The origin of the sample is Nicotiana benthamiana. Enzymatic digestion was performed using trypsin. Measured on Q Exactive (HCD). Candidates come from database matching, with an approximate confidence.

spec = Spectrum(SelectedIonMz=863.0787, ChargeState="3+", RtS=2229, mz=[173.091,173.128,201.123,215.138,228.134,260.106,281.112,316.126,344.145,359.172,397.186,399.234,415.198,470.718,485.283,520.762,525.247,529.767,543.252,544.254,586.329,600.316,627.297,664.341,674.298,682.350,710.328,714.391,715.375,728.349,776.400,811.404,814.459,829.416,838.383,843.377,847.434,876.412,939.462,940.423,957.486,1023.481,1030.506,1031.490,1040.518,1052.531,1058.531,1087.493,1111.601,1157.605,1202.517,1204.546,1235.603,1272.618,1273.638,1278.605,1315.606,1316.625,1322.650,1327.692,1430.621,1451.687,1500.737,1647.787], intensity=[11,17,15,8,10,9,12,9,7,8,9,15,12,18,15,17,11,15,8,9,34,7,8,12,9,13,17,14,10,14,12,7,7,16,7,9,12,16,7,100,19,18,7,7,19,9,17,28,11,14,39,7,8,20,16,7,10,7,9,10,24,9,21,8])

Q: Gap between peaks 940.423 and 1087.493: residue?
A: The gap is 147.070, which matches phenylalanine (F), residue mass 147.068.

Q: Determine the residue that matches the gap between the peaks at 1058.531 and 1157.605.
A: Difference 99.074, in line with valine (V) (residue mass 99.068).

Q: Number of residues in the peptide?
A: A total of 22 residues.

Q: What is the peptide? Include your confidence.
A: EIRPGEFQTVDLDFPDTTESYK (0.99)

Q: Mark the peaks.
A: 627.297 = y5, 728.349 = y6, 843.377 = y7, 940.423 = y8, 470.718 = y8++, 1087.493 = y9, 544.254 = y9++, 1202.517 = y10, 1315.606 = y11, 1430.621 = y12, 399.234 = b3, 682.350 = b6, 829.416 = b7, 957.486 = b8, 1058.531 = b9, 529.767 = b9++, 1157.605 = b10, 1272.618 = b11, 1500.737 = b13, 1647.787 = b14, 1031.490 = b18++, 710.328 = y6-H2O, 664.341 = b6-H2O, 811.404 = b7-H2O, 939.462 = b8-H2O, 1040.518 = b9-H2O, 520.762 = b9-H2O++, 215.138 = a2, 173.128 = int. TV-CO, 201.123 = int. TV, 344.145 = int. DLD

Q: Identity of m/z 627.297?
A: m/z 627.297: y5, the last 5 residues (TESYK), charge 1+.

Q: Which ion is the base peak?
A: mz=940.423; ion=y8; description=the last 8 residues (PDTTESYK), charge 1+

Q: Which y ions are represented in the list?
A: y5, y6, y7, y8, y9, y10, y11 and y12.

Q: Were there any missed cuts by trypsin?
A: It has none.